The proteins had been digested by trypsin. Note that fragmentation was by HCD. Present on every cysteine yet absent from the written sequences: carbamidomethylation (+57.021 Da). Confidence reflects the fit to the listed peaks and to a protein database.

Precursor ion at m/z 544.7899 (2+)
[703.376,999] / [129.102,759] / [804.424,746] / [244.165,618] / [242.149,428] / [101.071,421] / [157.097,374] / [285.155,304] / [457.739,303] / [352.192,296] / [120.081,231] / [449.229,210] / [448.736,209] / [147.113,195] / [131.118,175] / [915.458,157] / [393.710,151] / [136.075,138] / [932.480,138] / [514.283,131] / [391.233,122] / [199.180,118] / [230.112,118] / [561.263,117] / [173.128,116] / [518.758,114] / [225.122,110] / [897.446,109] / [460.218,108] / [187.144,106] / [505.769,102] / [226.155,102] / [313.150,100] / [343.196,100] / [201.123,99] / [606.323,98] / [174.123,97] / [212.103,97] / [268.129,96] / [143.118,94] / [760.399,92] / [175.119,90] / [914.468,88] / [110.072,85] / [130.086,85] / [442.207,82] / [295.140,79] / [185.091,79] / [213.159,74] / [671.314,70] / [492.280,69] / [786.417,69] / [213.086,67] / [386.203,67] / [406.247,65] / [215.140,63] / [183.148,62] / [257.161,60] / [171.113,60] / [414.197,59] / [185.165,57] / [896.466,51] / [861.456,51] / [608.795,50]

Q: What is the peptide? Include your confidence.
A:
  [Carbamyl]-LQTPNTFPK (confidence 99%)

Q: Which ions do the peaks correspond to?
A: 101.07 (Q immonium) | 120.08 (F immonium) | 129.10 (a1) | 130.09 (y1-17) | 147.11 (y1) | 157.10 (b1) | 212.10 (int PN) | 226.16 (y2-18) | 230.11 (int QT) | 244.17 (y2) | 257.16 (a2) | 268.13 (b2-17) | 285.16 (b2) | 295.14 (int TPN-18) | 313.15 (int TPN) | 352.19 (y6^2) | 386.20 (b3) | 391.23 (y3) | 393.71 (y7-18^2) | 414.20 (int TPNT) | 457.74 (y8-18^2) | 460.22 (int PNTF) | 492.28 (y4) | 606.32 (y5) | 703.38 (y6) | 786.42 (y7-18) | 804.42 (y7) | 914.47 (y8-18) | 915.46 (y8-17) | 932.48 (y8)

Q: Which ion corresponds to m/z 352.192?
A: The peak at m/z 352.192 is y6^2: the last 6 residues (PNTFPK), charge 2+.

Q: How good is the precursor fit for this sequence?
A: Computed m/z 544.7904, giving -0.9 ppm error.

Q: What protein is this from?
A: Nucleolar and coiled-body phosphoprotein 1 (NOLC1, Q14978), residues 605 to 613.